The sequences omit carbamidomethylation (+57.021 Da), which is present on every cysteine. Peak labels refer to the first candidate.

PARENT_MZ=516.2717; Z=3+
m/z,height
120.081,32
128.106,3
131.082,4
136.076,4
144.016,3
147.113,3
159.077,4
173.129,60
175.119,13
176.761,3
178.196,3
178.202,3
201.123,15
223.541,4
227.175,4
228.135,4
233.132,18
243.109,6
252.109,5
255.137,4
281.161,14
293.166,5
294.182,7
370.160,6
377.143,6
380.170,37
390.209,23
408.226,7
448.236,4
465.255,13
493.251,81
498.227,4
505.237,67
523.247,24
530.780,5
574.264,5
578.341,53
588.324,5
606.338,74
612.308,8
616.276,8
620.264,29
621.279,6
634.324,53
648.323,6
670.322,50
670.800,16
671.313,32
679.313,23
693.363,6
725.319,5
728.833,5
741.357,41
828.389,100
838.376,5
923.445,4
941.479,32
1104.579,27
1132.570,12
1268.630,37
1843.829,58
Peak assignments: y7 828.389, b5 493.251, b6 606.338, y4-H2O 505.237, int LS-CO 173.129, a6 578.341, y5 670.322, y6 741.357, b4 380.170, y8 941.479, Imm-F 120.081, y4 523.247, int LS 201.123, a5 465.255, y3 408.226, y2 294.182, b6-H2O 588.324, b3 252.109, int SA 159.077, int SA-CO 131.082, int II 227.175, y1 147.113
Best hit: GGHQIILSAFDNFK [0.99]
Mods: none | Error: -0.5 ppm | Explained intensity: 60%

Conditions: The study's record names Spodoptera frugiperda and Trichoplusia ni. Conditions of this sample: strain: High Five; material: cells; extract: tryptic peptides, high pH reversed-phase prefractionated; method: MaxQuant Andromeda peak list, HCD FTMS. Protein digestion was performed with trypsin. Peaks come from MaxQuant's processed lists, in which most multiply charged fragments are given as 1+.